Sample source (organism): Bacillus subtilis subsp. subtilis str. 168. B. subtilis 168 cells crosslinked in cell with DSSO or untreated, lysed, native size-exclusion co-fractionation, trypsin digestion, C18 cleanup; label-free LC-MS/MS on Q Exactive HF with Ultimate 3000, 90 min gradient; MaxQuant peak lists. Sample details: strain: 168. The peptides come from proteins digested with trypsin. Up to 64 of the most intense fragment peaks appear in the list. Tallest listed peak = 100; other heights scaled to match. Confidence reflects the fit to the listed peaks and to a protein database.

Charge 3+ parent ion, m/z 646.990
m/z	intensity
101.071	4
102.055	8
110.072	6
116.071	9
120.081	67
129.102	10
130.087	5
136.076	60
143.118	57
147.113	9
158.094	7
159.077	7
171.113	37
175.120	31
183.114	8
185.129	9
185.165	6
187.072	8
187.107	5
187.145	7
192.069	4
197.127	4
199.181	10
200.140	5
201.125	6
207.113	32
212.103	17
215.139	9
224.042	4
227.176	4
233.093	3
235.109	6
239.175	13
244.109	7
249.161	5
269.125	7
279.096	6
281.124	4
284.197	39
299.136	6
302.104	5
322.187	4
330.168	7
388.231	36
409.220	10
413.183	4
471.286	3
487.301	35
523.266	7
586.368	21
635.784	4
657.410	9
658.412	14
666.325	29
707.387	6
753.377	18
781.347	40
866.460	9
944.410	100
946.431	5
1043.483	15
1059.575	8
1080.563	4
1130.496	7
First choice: GIILSGGPNSVYDE[+14.0157]NSFR
Posterior probability: 90%
Molecular formula: C85H131N23O29 | Matched intensity: 65% | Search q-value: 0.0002 | Taxon: Bacillus subtilis
Explained peaks:
m/z 175.120: y1
m/z 322.187: y2
m/z 409.220: y3
m/z 523.266: y4
m/z 666.325: y5
m/z 781.347: y6
m/z 944.410: y7
m/z 1043.483: y8
m/z 1130.496: y9
m/z 171.113: b2
m/z 284.197: b3
m/z 158.094: y1-17
m/z 143.118: a2
m/z 183.114: int LS-18
m/z 187.107: int SV
m/z 199.181: int II-28
m/z 201.125: int LS
m/z 207.113: int SF-28
m/z 212.103: int PN
m/z 227.176: int II
m/z 235.109: int SF
m/z 269.125: int GPN
m/z 279.096: int YD
m/z 281.124: int PNS-18
m/z 299.136: int PNS
m/z 120.081: imm(F)
m/z 136.076: imm(Y)